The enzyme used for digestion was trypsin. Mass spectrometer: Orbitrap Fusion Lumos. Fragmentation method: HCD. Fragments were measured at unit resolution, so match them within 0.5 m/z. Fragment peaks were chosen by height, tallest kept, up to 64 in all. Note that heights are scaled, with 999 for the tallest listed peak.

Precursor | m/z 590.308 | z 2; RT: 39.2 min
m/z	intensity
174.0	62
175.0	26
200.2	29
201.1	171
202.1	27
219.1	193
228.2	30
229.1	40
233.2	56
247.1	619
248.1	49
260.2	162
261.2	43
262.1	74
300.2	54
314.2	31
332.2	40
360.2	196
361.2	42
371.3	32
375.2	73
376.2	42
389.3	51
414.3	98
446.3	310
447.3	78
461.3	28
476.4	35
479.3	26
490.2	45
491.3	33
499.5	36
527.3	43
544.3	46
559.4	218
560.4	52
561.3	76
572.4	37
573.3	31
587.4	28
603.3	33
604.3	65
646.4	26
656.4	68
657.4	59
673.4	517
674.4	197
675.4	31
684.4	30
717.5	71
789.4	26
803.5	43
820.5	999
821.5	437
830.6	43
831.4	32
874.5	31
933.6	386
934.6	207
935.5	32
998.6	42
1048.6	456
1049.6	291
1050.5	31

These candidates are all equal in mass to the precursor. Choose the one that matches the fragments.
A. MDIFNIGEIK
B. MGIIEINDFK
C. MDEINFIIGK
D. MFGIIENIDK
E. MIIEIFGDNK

Pick A, MDIFNIGEIK.

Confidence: 99%
Explained peaks:
  260.2 y2
  389.3 y3
  446.3 y4
  559.4 y5
  673.4 y6
  820.5 y7
  933.6 y8
  1048.6 y9
  247.1 b2
  360.2 b3
  371.3 y3-18
  656.4 y6-17
  803.5 y7-17
  229.1 b2-18
  603.3 b5-18
  604.3 b5-17
  219.1 a2
  332.2 a3
  479.3 a4
  361.2 b3+i
  447.3 y4+i
  560.4 y5+i
  674.4 y6+i
  821.5 y7+i
  934.6 y8+i
  1049.6 y9+i